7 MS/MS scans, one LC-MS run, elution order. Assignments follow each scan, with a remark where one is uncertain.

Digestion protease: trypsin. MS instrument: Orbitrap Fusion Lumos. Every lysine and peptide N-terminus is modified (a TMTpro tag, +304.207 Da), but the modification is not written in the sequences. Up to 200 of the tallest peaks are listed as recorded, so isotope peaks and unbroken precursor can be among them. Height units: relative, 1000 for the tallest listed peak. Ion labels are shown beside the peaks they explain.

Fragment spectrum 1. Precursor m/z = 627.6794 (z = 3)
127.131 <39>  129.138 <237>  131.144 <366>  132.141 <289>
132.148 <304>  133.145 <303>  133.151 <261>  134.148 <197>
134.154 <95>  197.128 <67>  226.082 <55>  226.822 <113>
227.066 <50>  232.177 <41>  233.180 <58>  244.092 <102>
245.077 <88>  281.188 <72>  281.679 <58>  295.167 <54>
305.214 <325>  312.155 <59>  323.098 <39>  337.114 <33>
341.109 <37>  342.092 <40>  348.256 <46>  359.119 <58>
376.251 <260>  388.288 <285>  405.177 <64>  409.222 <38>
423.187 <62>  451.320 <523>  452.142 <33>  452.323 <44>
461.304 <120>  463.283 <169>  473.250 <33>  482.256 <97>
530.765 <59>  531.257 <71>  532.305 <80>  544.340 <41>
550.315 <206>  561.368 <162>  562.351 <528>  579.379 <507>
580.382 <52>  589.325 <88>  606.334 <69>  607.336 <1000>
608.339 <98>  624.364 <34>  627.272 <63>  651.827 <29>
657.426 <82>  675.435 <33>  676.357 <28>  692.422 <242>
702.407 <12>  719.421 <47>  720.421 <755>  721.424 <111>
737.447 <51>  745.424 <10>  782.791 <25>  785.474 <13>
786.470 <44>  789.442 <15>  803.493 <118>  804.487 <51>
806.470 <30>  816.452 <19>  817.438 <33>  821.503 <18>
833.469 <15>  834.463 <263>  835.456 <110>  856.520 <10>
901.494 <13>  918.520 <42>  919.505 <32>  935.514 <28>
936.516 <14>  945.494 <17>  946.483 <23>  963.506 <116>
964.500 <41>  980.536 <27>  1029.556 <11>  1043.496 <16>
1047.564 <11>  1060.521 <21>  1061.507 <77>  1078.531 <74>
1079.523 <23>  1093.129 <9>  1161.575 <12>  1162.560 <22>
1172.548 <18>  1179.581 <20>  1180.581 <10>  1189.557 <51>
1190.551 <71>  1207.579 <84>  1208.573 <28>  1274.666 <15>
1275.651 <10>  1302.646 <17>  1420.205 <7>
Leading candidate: no peptide assigned
Observed mass: 1880.016 Da

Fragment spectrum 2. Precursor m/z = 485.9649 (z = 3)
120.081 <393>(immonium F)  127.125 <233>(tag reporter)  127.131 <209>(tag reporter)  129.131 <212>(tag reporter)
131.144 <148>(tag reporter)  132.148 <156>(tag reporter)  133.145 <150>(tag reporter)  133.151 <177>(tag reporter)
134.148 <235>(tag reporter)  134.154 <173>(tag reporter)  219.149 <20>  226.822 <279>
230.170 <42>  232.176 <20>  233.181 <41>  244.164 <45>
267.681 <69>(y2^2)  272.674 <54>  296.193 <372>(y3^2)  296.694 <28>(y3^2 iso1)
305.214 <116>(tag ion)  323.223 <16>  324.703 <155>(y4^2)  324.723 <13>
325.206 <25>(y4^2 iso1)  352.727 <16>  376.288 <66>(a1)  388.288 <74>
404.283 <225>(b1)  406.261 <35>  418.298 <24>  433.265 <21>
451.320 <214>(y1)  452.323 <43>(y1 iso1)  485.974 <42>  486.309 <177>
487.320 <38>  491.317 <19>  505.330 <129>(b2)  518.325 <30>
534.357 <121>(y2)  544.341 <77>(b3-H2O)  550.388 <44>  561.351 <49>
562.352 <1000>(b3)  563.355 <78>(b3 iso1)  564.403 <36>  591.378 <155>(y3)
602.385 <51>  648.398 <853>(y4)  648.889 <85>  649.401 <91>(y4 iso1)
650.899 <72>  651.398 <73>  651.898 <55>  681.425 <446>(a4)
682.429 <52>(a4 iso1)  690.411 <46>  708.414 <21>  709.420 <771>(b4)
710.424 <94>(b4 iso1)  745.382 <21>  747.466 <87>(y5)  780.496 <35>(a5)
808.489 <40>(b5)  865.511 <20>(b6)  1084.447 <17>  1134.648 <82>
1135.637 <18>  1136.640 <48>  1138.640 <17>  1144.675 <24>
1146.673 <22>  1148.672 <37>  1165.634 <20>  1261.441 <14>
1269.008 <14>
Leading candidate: VTGFVGGT(-h2o)K (90%)
Molecular formula: C55[13C]14H112N12[15N]4O17
Bond coverage: 8 of 8
Observed mass: 1454.873 Da

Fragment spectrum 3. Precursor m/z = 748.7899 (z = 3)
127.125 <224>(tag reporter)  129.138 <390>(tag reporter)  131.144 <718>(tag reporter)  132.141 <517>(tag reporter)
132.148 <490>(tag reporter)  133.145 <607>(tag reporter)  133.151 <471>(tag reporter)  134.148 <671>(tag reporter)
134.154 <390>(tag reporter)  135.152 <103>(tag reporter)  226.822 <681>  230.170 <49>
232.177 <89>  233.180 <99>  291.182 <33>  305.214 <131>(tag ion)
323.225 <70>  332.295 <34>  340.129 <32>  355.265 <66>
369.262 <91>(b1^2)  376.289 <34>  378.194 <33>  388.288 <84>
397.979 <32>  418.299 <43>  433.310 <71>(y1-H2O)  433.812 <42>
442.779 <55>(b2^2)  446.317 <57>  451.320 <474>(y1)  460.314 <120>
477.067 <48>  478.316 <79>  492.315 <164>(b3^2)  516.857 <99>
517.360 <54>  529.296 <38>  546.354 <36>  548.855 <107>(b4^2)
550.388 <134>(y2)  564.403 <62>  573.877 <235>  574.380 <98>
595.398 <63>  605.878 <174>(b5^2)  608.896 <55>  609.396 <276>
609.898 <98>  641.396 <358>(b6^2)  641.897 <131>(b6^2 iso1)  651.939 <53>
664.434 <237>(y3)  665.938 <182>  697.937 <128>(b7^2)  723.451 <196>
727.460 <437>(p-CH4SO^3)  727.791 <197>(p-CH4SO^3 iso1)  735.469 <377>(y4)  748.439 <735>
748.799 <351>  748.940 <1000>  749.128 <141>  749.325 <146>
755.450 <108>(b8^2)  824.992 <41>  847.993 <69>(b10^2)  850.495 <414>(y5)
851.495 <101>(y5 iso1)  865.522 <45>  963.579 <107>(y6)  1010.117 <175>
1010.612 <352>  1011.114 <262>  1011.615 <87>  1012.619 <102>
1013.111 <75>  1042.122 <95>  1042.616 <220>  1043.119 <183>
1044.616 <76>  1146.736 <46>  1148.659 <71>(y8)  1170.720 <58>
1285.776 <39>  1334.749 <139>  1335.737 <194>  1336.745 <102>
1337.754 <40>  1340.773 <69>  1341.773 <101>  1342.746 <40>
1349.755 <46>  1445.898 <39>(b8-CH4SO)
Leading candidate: KM(ox)VINALN(deam)ANVK (99%)
Molecular formula: C81[13C]21H177N19[15N]6O27S
Bond coverage: 11 of 11
Observed mass: 2243.348 Da

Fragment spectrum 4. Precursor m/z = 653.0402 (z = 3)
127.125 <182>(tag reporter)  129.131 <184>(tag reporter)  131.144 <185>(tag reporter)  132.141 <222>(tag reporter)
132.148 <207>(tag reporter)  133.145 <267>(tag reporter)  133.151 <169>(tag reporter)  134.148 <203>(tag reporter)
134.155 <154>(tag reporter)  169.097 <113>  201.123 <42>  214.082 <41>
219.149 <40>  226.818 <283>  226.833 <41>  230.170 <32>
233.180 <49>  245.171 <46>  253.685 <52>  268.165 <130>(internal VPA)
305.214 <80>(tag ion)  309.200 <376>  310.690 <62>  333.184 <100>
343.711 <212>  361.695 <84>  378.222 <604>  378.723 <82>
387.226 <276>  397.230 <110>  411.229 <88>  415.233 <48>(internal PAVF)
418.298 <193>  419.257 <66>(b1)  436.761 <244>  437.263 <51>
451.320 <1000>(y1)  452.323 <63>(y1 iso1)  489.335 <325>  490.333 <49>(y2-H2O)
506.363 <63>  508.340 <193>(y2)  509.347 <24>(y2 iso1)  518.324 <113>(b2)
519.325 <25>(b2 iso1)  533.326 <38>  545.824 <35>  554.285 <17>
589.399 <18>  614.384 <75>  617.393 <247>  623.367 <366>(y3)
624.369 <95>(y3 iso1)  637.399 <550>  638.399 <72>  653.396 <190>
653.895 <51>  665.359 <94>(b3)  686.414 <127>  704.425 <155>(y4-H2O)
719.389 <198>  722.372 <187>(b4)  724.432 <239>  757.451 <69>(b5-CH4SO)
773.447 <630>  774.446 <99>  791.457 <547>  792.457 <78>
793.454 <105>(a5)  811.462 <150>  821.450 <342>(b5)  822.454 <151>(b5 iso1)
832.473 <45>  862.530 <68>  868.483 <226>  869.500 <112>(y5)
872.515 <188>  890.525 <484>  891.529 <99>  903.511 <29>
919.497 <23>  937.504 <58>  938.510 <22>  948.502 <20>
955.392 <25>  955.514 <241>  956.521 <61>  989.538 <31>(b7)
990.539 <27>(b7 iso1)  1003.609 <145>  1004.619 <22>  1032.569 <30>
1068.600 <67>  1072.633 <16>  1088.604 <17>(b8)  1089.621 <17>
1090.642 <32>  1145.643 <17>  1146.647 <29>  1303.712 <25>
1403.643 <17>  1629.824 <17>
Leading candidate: NVM(ox)GVPAVFVN(deam)GK (90%)
Molecular formula: C76[13C]14H147N17[15N]4O24S
Bond coverage: 10 of 12
Observed mass: 1956.099 Da

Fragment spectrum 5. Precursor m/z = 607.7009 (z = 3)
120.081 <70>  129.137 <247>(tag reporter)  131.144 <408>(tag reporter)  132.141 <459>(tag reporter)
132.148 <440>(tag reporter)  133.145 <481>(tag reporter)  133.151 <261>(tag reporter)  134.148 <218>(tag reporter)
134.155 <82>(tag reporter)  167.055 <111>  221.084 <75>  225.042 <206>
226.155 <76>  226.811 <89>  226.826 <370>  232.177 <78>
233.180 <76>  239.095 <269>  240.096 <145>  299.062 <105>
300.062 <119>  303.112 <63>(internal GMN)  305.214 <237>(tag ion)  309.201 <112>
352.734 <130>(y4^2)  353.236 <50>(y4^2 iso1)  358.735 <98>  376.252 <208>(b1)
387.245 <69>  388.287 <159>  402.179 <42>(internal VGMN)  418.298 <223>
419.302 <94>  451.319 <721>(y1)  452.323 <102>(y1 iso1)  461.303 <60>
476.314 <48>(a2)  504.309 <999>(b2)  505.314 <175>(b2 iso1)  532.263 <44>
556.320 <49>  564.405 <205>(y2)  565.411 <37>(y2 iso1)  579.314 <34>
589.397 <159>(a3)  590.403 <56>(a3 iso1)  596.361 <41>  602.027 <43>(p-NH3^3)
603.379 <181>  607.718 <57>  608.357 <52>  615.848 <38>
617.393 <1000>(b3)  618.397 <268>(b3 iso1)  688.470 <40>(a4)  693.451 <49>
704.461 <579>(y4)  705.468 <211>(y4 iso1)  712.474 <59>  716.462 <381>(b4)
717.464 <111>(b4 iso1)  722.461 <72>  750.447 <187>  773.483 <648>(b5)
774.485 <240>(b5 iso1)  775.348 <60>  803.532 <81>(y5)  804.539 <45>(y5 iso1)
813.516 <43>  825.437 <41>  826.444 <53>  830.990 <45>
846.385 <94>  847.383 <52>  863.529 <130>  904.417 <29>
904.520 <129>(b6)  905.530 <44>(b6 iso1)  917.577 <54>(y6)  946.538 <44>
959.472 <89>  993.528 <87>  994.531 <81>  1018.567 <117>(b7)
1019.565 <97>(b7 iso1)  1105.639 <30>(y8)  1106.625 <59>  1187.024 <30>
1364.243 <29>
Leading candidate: AQIVGMNVGT(-h2o)LK (90%)
Molecular formula: C69[13C]14H143N17[15N]4O21S
Bond coverage: 10 of 11
Observed mass: 1820.081 Da

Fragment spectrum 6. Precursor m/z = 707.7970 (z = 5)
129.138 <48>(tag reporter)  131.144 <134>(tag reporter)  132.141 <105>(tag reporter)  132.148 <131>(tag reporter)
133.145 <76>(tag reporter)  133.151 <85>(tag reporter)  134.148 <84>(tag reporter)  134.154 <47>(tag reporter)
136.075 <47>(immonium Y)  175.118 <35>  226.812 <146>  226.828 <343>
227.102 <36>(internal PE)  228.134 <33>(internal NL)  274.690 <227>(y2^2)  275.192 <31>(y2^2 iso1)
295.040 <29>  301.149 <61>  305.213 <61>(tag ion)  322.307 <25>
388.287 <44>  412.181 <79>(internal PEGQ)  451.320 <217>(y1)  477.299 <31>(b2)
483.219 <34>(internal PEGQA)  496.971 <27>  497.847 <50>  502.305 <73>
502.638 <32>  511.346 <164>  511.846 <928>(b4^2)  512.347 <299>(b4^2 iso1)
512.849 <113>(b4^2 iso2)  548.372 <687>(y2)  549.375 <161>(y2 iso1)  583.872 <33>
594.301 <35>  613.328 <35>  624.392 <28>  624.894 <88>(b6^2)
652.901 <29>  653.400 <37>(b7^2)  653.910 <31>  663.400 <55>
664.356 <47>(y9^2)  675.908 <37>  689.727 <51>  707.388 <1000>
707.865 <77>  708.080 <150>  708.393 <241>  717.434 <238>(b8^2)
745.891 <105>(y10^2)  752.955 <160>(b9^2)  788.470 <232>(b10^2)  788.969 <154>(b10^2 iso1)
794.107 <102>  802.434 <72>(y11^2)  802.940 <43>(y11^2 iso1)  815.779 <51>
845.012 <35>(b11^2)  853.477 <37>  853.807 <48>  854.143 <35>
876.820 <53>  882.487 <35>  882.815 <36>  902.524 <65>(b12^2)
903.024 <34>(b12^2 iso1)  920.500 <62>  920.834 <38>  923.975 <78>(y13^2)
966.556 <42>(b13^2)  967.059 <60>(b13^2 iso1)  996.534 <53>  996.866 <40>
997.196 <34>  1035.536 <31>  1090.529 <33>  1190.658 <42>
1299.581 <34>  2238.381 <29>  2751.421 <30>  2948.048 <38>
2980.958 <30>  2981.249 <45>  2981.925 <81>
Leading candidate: ATLKPEGQAALDQLYSQLSNLDPK plus a sodium ion in place of a proton (+21.982 Da), site not determined (90%)
Observed mass: 3533.949 Da

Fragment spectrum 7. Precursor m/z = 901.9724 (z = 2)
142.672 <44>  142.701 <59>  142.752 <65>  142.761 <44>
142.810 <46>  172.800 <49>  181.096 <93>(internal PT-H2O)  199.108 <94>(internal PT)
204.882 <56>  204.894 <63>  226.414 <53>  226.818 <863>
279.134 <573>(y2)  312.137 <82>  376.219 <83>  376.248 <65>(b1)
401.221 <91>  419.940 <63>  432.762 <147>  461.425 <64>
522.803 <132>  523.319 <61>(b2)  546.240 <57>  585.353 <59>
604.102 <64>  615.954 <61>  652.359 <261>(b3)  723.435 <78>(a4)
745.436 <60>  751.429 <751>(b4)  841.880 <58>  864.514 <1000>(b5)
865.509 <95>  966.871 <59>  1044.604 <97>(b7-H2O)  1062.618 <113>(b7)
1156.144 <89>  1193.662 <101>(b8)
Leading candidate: AFEVLPTMVMTPY (99%)
Molecular formula: C78[13C]7H132N14[15N]2O22S2
Bond coverage: 8 of 12
Observed mass: 1801.930 Da